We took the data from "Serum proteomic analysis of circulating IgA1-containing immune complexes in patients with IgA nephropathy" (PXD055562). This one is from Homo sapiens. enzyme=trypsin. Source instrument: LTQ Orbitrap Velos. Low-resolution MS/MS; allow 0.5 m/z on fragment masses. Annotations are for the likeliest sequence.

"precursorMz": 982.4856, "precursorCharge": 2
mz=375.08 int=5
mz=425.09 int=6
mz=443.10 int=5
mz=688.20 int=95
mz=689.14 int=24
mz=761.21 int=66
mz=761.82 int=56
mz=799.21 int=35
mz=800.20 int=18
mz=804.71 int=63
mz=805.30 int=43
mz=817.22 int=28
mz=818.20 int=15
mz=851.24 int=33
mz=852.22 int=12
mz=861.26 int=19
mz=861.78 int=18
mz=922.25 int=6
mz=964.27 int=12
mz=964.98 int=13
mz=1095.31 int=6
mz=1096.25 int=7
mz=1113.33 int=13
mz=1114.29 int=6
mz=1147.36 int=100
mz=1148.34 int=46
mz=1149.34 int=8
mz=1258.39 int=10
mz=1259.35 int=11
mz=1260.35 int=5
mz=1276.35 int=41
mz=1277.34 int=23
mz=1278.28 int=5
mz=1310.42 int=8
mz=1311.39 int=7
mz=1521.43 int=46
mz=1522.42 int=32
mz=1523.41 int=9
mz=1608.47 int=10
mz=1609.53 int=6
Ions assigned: [(375.08, "y3"), (688.20, "y6"), (851.24, "y7"), (922.25, "y8"), (1147.36, "y10"), (1310.42, "y11"), (1521.43, "y13"), (761.21, "y13 2+"), (1608.47, "y14"), (804.71, "y14 2+"), (861.26, "y15 2+"), (443.10, "b4"), (817.22, "b7"), (1113.33, "b10"), (1276.35, "b11"), (425.09, "b4-H2O"), (799.21, "b7-H2O"), (1095.31, "b10-H2O"), (1096.25, "b10-NH3"), (1258.39, "b11-H2O"), (1259.35, "b11-NH3"), (689.14, "y6 isotope"), (818.20, "b7 isotope"), (852.22, "y7 isotope"), (1114.29, "b10 isotope"), (1148.34, "y10 isotope"), (1260.35, "b11-NH3 isotope"), (1277.34, "b11 isotope"), (1311.39, "y11 isotope"), (1522.42, "y13 isotope"), (1609.53, "y14 isotope")]
Best candidate: EILSPNYPQAYPSEVEK
Confidence in the match: 99%
Mods: none | Precursor error: -0.4 ppm | Bonds covered: 9 of 16 | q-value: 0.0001 | Taxon: Homo sapiens | Observed mass: 1962.957 Da | Specificity: one end was not made by the enzyme